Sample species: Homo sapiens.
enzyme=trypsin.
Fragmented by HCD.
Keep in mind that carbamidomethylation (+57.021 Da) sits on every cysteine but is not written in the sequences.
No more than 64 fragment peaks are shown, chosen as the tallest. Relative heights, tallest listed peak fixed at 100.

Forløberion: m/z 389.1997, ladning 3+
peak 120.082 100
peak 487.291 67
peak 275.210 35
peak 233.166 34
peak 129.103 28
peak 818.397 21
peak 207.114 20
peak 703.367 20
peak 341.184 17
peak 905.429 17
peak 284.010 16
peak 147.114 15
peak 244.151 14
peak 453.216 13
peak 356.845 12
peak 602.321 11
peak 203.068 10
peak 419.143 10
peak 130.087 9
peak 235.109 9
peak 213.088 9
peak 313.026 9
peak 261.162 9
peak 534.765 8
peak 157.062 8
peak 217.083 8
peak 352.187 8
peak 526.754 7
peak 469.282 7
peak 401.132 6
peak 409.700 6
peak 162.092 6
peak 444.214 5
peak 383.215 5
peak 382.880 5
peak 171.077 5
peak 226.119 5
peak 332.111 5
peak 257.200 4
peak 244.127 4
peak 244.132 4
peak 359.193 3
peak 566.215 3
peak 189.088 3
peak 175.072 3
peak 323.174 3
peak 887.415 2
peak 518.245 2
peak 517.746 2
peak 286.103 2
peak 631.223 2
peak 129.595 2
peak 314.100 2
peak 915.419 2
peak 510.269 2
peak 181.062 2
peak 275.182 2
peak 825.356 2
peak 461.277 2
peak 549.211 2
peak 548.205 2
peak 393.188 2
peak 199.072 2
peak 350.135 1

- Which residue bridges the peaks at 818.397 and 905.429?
  For a gap of 87.032, the match is serine (S), with residue mass 87.032.

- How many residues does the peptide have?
  Number of residues: 10.

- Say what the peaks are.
  Imm-F 120.082, y_4 487.291, y_2 275.210, a_2 233.166, y_1-H2O 129.103, y_7 818.397, FS-CO internal 207.114, y_6 703.367, PDK internal 341.184, y_8 905.429, y_1 147.114, y_4 2+ 244.151, y_8 2+ 453.216, y_5 602.321, SN(deam) internal 203.068, SN(deam)TD internal 419.143, y_1-NH3 130.087, FS internal 235.109, DP internal 213.088, b_2 261.162, N(deam)T internal 217.083, y_6 2+ 352.187, y_9 2+ 526.754, y_4-H2O 469.282, y_7 2+ 409.700, y_8-H2O 2+ 444.214, N(deam)TD internal 332.111, y_2-H2O 257.200, DK internal 244.132, N(deam)T-CO internal 189.088, SN(deam)-CO internal 175.072, y_8-H2O 887.415, y_9-NH3 2+ 518.245, y_9-H2O 2+ 517.746, y_2-NH3 2+ 129.595, N(deam)TD-H2O internal 314.100, N(deam)T-H2O internal 199.072, FSN(deam) internal 350.135

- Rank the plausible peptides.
  IFSN(deam)TDPDKK (prob. 99%)

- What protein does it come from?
  Endoribonuclease LACTB2 (LACTB2, Q53H82), residues 274 to 283.